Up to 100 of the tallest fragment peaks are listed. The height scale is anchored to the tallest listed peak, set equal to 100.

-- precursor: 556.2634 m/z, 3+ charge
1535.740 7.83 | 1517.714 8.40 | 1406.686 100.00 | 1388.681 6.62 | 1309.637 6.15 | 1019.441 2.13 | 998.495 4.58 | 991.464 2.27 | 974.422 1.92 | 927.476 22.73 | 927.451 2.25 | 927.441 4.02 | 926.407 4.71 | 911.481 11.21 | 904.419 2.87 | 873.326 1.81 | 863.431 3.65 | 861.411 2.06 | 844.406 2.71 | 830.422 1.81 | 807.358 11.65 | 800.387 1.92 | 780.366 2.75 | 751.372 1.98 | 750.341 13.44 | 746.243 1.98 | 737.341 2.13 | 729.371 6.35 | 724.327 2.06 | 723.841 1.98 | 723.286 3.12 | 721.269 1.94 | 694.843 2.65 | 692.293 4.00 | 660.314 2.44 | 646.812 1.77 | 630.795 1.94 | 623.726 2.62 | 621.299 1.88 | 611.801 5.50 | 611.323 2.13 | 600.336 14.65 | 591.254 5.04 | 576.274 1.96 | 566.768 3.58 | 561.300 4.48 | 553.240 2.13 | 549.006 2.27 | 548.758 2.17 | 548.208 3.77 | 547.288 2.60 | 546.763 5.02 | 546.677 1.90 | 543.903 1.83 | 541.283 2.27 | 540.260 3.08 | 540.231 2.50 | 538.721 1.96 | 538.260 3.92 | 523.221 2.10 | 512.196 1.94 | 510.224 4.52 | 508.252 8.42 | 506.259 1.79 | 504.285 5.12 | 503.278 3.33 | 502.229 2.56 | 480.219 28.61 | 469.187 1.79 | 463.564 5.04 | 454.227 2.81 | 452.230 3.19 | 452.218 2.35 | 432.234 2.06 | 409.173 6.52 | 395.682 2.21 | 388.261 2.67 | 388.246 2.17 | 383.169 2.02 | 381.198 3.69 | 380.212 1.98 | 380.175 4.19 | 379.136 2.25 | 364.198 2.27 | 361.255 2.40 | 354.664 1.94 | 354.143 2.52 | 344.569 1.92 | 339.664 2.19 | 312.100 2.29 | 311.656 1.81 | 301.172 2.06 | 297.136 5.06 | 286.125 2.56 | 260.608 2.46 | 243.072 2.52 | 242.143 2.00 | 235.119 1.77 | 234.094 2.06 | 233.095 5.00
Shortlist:
1. MEPSSHAPTEPDIQK 99%
Calculated mass: 1665.7668 Da | Precursor error: +0.9 ppm | Explained intensity: 47% | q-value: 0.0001 | Protein match: Membrane-anchored lipid-binding protein LAM4 (LAM4, P38800) | Residues whose order the peaks leave open: S5-A7, I13-K15
Peak labels: 233.095 is a2, 388.261 is y3, 454.227 is PDIQ internal, 480.219 is PSSHA internal, 503.278 is y4, 540.231 is PTEPD internal, 600.336 is y5, 611.801 is y11^2+, 646.812 is y12-17^2+, 694.843 is y13-18^2+, 729.371 is y6, 830.422 is y7, 927.476 is y8, 1309.637 is y12, 1388.681 is y13-18, 1406.686 is y13, 1517.714 is y14-18, 1535.740 is y14

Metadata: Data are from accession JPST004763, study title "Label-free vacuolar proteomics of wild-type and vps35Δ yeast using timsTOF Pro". The sample was obtained from Saccharomyces cerevisiae. Experimental condition: strain: BY4741; material: isolated vacuoles; genotype: vps35 deletion; time: stationary phase. The protease used was trypsin. Instrument = timsTOF Pro.